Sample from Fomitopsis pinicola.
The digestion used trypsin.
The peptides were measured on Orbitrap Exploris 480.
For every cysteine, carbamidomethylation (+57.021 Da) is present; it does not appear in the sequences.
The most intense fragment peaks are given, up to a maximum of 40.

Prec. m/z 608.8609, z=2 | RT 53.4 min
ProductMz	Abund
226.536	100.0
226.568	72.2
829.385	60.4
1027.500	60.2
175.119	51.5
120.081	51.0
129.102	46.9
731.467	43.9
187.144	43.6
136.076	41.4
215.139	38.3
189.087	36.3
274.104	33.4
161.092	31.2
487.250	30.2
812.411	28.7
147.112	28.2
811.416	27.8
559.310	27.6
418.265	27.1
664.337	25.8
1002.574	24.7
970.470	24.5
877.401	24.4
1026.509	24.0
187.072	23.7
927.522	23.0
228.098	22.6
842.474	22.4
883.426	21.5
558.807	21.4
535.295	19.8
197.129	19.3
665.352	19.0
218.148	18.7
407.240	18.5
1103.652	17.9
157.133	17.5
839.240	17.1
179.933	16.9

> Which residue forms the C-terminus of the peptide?
Lysine, written K.

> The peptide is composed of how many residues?
The peptide has 12 residues.

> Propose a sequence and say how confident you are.
LTDGVLTVTVAK, probability 99%

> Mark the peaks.
129.102 (y1-H2O), 147.112 (y1), 187.144 (a2), 197.129 (b2-H2O), 215.139 (b2), 218.148 (y2), 274.104 (internal-TDG), 418.265 (y4), 731.467 (y7), 1002.574 (y10), 1103.652 (y11)

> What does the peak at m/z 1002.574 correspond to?
The ion y10 gives the peak at m/z 1002.574; it corresponds to the last 10 residues (DGVLTVTVAK), charge 1+.